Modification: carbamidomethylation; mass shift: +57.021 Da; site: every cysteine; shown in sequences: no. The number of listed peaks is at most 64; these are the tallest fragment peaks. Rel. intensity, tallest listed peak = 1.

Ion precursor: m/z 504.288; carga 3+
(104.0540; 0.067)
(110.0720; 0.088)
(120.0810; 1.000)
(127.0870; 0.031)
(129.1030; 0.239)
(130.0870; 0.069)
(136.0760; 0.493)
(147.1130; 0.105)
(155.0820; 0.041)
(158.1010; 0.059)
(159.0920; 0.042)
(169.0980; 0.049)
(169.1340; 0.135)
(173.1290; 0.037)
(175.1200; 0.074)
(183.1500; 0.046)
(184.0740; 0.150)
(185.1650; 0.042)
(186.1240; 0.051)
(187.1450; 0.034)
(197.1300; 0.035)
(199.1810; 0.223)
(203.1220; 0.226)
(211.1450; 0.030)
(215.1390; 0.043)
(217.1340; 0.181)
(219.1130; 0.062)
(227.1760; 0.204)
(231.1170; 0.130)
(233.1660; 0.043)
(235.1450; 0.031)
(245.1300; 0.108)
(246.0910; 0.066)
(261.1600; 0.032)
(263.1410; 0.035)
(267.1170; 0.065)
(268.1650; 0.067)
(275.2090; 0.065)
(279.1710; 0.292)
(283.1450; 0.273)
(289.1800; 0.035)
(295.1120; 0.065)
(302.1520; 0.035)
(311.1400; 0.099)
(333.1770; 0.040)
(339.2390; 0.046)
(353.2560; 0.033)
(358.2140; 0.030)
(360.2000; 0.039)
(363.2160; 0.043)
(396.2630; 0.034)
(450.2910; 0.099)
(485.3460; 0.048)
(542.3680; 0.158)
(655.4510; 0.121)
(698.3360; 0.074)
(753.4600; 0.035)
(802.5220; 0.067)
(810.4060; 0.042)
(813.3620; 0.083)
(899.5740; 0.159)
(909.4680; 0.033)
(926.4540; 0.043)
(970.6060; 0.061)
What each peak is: 147.1130 = y1 +K, 275.2090 = y2 +K, 485.3460 = y4 +PL, 542.3680 = y5 +G, 655.4510 = y6 +L, 802.5220 = y7 +F, 899.5740 = y8 +P, 450.2910 = y8^2, 970.6060 = y9 +A, 311.1400 = b2 +FY, 129.1030 = y1-H2O, 130.0870 = y1-NH3, 283.1450 = a2, 127.0870 = internal GP-CO, 155.0820 = internal GP, 169.0980 = internal AP, 183.1500 = internal PL-CO, 203.1220 = internal MV-CO, 211.1450 = internal PL, 217.1340 = internal PF-CO, 231.1170 = internal MV, 233.1660 = internal FL-CO, 245.1300 = internal PF, 261.1600 = internal FL, 267.1170 = internal YM-CO, 268.1650 = internal VAP, 295.1120 = internal YM, 302.1520 = internal MVA, 339.2390 = internal PLK, 358.2140 = internal PFL, 396.2630 = internal GPLK, 104.0540 = imm M, 120.0810 = imm F, 136.0760 = imm Y
Best hit: FYMVAPFLGPLKK, secure, 99%
Mods: none | Calculated mass: 1509.8418 Da | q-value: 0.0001 | Protein's organism: Neurospora crassa | Order not fixed by the main ion series: F1-Y2, M3-V4, P10-L11

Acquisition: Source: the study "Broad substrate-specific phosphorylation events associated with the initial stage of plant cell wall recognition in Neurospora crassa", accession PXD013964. The sample is from Neurospora crassa. Sample details: strain: FGSC 2489; genotype: wild type; medium: Vogel's salts, pre-grown on 2% sucrose; treatment: D-xylose; dose: 2 mM; time: 2 minute. Protein cleavage by trypsin. Acquisition was done on Q Exactive.